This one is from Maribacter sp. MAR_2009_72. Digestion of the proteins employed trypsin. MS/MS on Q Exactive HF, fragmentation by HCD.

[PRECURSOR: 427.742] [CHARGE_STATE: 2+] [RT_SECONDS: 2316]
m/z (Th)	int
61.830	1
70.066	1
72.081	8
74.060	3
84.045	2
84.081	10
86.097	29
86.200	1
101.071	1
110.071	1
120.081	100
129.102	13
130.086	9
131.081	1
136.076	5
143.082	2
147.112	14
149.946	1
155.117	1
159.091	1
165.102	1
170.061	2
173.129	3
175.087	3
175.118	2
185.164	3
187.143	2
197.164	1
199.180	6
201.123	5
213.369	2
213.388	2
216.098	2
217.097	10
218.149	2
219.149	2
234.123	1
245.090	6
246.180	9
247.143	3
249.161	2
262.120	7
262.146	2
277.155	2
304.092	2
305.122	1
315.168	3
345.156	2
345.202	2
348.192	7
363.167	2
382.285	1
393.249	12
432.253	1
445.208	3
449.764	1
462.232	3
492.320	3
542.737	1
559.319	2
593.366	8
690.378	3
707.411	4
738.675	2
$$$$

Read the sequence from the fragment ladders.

From precursor m/z 427.742 and charge 2+, the neutral mass comes to 853.469 Da.

y ladder as read from the C-terminus, with water plus a proton (19.018) as the base:
y1 147.112: +128.094 = K
y2 246.180: +99.068 = V
y3 393.249: +147.069 = F
y4 492.320: +99.071 = V
y5 593.366: +101.046 = T
y6 707.411: +114.045 = N
The last y ion falls 147.07 short of MH+, which corresponds to F

b series, N-terminal end first, starting from the mass of a proton (1.007):
b2 262.120: +261.113 = a gap that may be F + N (this step gives no order)
b3 363.167: +101.047 = T
b4 462.232: +99.065 = V
Interval from the last b ion to the full peptide (MH+ less H2O): 374.23 = unidentified residues

FNTVFVK, calculated mass 853.470 Da, is the peptide that was matched.

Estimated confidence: secure
Marked peaks: {"V immonium": 72.08, "T immonium": 74.06, "K-NH3 immonium": 84.08, "F immonium": 120.08, "y1-H2O": 129.10, "y1-NH3": 130.09, "y1": 147.11, "int. TV-CO": 173.13, "int. TV": 201.12, "int. NT": 216.10, "int. VF-CO": 219.15, "a2": 234.12, "b2-NH3": 245.09, "y2": 246.18, "int. VF": 247.14, "b2": 262.12, "int. NTV": 315.17, "b3-H2O": 345.16, "y6-H2O(2+)": 345.20, "int. TVF": 348.19, "b3": 363.17, "y3": 393.25, "b4-NH3": 445.21, "b4": 462.23, "y4": 492.32, "y5": 593.37, "y6-NH3": 690.38, "y6": 707.41}